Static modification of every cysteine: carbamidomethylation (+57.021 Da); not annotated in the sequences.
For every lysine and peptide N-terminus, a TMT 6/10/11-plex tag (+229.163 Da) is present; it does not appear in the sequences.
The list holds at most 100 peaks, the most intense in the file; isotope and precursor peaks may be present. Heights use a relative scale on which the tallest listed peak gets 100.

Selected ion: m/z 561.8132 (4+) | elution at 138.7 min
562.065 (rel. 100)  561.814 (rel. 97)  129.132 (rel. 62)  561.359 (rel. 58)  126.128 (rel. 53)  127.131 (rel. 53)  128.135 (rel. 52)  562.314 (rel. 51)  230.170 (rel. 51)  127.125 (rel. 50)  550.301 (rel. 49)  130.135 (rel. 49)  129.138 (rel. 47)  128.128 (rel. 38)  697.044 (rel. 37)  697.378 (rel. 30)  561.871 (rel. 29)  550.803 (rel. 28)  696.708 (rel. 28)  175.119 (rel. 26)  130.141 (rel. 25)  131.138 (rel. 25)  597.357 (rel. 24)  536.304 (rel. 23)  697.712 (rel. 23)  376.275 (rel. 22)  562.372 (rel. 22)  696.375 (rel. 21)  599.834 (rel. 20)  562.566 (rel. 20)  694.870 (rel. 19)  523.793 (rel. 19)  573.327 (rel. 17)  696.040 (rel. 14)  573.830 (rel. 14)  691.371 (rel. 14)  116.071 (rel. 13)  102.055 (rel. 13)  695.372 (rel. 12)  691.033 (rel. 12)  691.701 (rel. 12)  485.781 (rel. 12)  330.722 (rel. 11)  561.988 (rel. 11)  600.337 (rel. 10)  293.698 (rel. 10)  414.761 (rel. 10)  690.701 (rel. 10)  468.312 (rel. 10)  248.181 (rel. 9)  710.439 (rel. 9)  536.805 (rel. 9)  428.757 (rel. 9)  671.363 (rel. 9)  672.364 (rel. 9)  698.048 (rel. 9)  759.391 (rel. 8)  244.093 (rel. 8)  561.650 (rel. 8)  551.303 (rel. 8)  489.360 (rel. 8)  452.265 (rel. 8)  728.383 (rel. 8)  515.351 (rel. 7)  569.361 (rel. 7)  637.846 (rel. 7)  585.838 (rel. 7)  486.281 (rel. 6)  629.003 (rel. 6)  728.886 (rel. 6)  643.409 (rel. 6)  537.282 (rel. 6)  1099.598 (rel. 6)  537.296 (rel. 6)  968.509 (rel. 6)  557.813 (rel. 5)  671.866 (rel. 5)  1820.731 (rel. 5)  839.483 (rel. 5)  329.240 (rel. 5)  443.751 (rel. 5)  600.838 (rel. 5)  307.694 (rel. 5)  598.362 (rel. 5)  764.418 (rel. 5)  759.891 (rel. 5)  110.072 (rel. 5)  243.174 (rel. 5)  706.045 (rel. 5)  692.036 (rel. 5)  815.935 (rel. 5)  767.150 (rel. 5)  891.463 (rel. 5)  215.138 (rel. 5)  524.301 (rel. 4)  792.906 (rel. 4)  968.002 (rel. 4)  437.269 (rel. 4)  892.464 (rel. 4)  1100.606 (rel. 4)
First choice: VRELENEVE(me)NEQKR, probability 0.90
Chemical formula: C89[13C]8H164N26[15N]2O32 | Cleavages seen: 12 of 13 | Source protein: Myosin-4 (Myh4, Q5SX39) | Protein positions: 1823-1836 | Stretches of unproven order: Q12-K13
Ions assigned: y1 175.119 | y3++ 330.722 | y5++ 452.265 | y6++ 523.793 | y7++ 573.327 | y8++ 637.846 | y9++ 694.870 | y10++ 759.391 | y11++ 815.935 | b1 329.240 | b2++ 243.174 | b3++ 307.694 | b5++ 428.757 | b6++ 485.781 | b7 1099.598 | b7++ 550.301 | b8++ 599.834 | b9++ 671.363 | b10++ 728.383 | b11++ 792.906 | y2-NH3 515.351 | y3-NH3 643.409 | y5-NH3++ 443.751 | b2-NH3 468.312 | b3-NH3 597.357 | b4-NH3 710.439 | b5-NH3 839.483 | p++++ 561.814 | internal EN 244.093 | imm. E 102.055 | intact tag 230.170 | reporter 126.128 | reporter 127.125 | reporter 127.131 | reporter 128.128 | reporter 128.135 | reporter 129.132 | reporter 129.138 | reporter 130.135 | reporter 130.141 | reporter 131.138 | b6++ isotope 486.281 | y6++ isotope 524.301 | b7++ isotope 550.803 | b7++ 2nd isotope 551.303 | p++++ isotope 562.065 | p++++ 2nd isotope 562.314 | p++++ 3rd isotope 562.566 | y7++ isotope 573.830 | b3-NH3 isotope 598.362 | b8++ isotope 600.337 | b8++ 2nd isotope 600.838 | b9++ isotope 671.866 | b9++ 2nd isotope 672.364 | y9++ isotope 695.372 | b10++ isotope 728.886 | y10++ isotope 759.891 | b7 isotope 1100.606

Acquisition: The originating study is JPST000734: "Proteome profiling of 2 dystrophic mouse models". Sample: Mus musculus. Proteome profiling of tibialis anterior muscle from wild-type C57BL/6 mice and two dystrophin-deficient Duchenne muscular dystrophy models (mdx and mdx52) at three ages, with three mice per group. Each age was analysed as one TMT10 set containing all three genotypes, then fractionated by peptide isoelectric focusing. Experimental condition: strain: C57BL/6 background; material: tibialis anterior muscle; health: mixed: healthy and Duchenne muscular dystrophy models; time: 16 weeks of age; multiplexed genotypes: wild type, mdx, mdx52 (3 mice each). The proteins were cleaved with trypsin. Fragmentation: HCD; instrument: Q Exactive.